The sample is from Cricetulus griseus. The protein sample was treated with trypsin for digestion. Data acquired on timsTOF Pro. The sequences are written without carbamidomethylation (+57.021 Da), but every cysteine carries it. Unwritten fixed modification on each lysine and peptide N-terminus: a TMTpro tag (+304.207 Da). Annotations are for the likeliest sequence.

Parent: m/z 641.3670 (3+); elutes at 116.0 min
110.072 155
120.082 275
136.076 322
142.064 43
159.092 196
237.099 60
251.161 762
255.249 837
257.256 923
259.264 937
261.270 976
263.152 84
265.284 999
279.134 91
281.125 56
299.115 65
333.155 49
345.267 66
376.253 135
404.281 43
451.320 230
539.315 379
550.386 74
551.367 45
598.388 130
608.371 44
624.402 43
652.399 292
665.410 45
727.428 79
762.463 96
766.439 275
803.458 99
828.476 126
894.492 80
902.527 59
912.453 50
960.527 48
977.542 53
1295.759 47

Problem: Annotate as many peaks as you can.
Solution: 120.082 [imm(F)], 136.076 [imm(Y)], 376.253 [b1], 451.320 [y1], 539.315 [b2], 598.388 [y2], 624.402 [a3], 652.399 [b3], 727.428 [y3], 766.439 [b4], 828.476 [y4], 894.492 [b5], 977.542 [b6-H2O]

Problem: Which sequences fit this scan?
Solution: AYLNQTVTEFK
P(correct): 99%

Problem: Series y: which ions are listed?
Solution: y1, y2, y3 and y4.